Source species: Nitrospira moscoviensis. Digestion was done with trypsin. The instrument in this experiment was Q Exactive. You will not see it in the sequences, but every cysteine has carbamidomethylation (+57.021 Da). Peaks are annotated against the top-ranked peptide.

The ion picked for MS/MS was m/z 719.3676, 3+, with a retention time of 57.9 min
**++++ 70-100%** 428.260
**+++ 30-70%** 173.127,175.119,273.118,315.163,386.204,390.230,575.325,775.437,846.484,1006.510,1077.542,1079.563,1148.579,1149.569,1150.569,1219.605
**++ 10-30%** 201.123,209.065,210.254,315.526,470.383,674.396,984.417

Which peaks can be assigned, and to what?
175.12 y1 +R; 428.26 y4 +PGV; 575.33 y5 +F; 674.40 y6 +V; 775.44 y7 +T; 846.48 y8 +A; 1006.51 y9 +C; 1077.54 y10 +A; 1148.58 y11 +A; 1219.61 y12 +A; 201.12 b2 +IS; 315.16 b3 +N; 386.20 b4 +A; 1079.56 b11; 1150.57 b12 +A; 173.13 a2; 273.12 internal SNA

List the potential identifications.
ISNAVVESHAAACATVFPGVR (prob. 99%)